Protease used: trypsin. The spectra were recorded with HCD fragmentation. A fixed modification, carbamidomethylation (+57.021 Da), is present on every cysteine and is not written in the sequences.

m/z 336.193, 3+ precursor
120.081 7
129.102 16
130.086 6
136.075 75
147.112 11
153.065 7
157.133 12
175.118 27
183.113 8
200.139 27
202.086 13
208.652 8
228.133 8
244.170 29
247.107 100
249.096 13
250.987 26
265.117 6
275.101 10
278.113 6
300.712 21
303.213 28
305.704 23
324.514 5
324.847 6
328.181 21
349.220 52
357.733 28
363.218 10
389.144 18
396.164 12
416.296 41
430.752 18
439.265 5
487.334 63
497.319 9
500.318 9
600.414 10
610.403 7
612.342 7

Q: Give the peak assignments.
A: 136.075 is Imm-Y; 175.118 is y1; 200.139 is y3-NH3²⁺; 208.652 is y3²⁺; 228.133 is internal-NL; 244.170 is y4²⁺; 265.117 is a2; 275.101 is b2-H2O; 278.113 is internal-YN; 300.712 is y5²⁺; 303.213 is y2; 349.220 is y6-NH3²⁺; 357.733 is y6²⁺; 389.144 is b3-H2O; 416.296 is y3; 430.752 is y7-NH3²⁺; 439.265 is y7²⁺; 487.334 is y4; 600.414 is y5

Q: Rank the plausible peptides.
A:
* EYNLALKR (0.99)

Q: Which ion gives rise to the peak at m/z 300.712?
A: Identity of m/z 300.712: y5²⁺ - the last 5 residues (LALKR), charge 2+.

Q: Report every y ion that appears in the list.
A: y1, y2, y3, y4, y5, y6 and y7.